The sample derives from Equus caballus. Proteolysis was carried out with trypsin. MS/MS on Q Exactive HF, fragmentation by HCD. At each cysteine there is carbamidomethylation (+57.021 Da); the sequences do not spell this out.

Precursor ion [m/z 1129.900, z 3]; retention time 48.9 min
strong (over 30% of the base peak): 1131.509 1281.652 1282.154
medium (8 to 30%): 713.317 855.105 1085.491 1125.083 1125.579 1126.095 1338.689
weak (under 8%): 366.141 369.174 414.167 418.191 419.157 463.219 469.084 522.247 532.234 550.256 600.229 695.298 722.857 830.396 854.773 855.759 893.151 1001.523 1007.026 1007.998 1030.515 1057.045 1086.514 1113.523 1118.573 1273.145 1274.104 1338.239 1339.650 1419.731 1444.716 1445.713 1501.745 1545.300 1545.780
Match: ADISYYIPTDHVGLAVIDWEEWRPTWVR
Confidence: fairly confident, 90%
Modifications: none; Elemental formula: C159H227N39O44; Intensity explained: 55%; Source protein: Hyaluronidase (SPAM1, F7B5T3)
Peak identities: 369.174 b4-H2O | 414.167 internal-SYY | 550.256 b5 | 695.298 b6-H2O | 713.317 b6 | 722.857 y10++ | 1007.026 y16++ | 1125.083 y18++ | 1125.579 y18++ M+1 | 1273.145 y21-NH3++ | 1281.652 y21++ | 1282.154 y21++ M+1 | 1419.731 y23++ | 1444.716 y10 | 1445.713 y10 M+1 | 1545.780 b14